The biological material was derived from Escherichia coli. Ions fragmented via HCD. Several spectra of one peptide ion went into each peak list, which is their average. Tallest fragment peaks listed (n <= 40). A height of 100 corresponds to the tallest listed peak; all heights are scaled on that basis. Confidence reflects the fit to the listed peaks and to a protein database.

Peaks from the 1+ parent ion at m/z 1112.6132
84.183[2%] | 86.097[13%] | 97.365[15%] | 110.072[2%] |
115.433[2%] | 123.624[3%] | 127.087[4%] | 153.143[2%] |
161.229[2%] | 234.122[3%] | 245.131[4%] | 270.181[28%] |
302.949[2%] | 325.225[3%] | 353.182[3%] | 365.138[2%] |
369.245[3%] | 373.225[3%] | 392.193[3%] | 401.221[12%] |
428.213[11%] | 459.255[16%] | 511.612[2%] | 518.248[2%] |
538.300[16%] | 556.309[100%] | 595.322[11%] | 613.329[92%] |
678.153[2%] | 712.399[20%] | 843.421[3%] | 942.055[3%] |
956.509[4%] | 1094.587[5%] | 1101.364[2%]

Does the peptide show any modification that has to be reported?
No modification to report.

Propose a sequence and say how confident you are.
GVLMVGPPGTGK [99%]

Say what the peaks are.
459.255 y5, 556.309 y6, 613.329 y7, 712.399 y8, 270.181 b3, 401.221 b4, 538.300 y6-H2O, 595.322 y7-H2O, 373.225 a4, 245.131 int(LM), 353.182 int(PPGT), 86.097 imm(L/I)

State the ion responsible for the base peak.
The identity of the m/z 556.309 peak is y6: the last 6 residues (PPGTGK), charge 1+.

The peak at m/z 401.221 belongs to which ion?
Peak m/z 401.221 -> b4: the first 4 residues (GVLM), charge 1+.

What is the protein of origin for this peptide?
ATP-dependent zinc metalloprotease FtsH (ftsH, P0AAI3), residues 187 to 198.